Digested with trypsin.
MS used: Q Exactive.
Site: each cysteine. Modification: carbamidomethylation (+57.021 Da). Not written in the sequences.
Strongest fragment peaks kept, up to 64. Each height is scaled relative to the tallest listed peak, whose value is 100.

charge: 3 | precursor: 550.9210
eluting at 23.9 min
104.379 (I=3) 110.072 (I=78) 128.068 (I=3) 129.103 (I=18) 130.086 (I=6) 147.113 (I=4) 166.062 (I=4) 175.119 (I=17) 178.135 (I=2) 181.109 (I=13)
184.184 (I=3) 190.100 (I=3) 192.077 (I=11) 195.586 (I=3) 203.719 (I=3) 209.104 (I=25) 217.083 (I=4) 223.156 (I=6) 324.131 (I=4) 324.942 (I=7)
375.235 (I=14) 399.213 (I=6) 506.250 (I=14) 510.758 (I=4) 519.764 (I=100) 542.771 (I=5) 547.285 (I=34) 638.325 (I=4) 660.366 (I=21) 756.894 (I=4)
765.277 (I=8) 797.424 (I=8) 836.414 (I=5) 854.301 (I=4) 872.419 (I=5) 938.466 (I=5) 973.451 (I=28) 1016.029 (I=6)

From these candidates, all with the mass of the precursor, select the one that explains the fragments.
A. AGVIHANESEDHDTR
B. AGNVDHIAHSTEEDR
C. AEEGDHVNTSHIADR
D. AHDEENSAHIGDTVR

Pick D, AHDEENSAHIGDTVR.

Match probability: 0.99
Peak identities: {"immonium H": 110.072, "y1": 175.119, "a2": 181.109, "b2": 209.104, "internal DT": 217.083, "b3": 324.131, "y3": 375.235, "y7++": 399.213, "y5": 547.285, "y6": 660.366, "b7-H2O": 765.277, "y7": 797.424, "y9-NH3": 938.466}